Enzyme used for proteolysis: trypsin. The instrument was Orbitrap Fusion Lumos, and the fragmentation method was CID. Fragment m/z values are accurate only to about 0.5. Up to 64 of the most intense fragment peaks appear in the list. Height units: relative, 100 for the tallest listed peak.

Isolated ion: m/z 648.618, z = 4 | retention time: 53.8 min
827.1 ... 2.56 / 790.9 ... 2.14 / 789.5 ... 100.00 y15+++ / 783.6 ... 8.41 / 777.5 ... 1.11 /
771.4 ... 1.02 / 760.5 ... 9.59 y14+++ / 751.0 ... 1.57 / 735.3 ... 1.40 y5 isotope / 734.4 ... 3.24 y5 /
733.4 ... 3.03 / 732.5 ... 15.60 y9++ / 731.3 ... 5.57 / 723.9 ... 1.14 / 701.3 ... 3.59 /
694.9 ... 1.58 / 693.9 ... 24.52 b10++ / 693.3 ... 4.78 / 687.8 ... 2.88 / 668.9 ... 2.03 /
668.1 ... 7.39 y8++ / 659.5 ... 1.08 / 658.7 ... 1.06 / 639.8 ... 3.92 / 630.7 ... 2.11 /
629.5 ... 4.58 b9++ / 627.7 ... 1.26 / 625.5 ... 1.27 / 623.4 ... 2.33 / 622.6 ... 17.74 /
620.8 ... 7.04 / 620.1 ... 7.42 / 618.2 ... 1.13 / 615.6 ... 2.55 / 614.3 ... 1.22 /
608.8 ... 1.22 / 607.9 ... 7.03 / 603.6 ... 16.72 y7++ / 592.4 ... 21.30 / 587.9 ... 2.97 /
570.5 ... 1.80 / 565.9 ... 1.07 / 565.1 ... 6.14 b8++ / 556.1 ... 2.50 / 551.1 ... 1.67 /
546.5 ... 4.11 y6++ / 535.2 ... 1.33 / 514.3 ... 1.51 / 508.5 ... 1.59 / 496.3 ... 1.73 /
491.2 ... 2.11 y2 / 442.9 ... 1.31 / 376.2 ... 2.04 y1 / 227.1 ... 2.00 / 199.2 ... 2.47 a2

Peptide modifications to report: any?
Yes, the following: a TMT 6/10/11-plex tag on K8, a TMT 6/10/11-plex tag on K12 and a TMT 6/10/11-plex tag on K17.

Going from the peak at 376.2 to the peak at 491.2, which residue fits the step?
Observed difference: 115.0. Matching residue: aspartate (D). Residue mass: 115.0.

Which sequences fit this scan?
IISSIEQK[TMT6plex]EENK[TMT6plex]GGEDK[TMT6plex]
Certainty: 0.99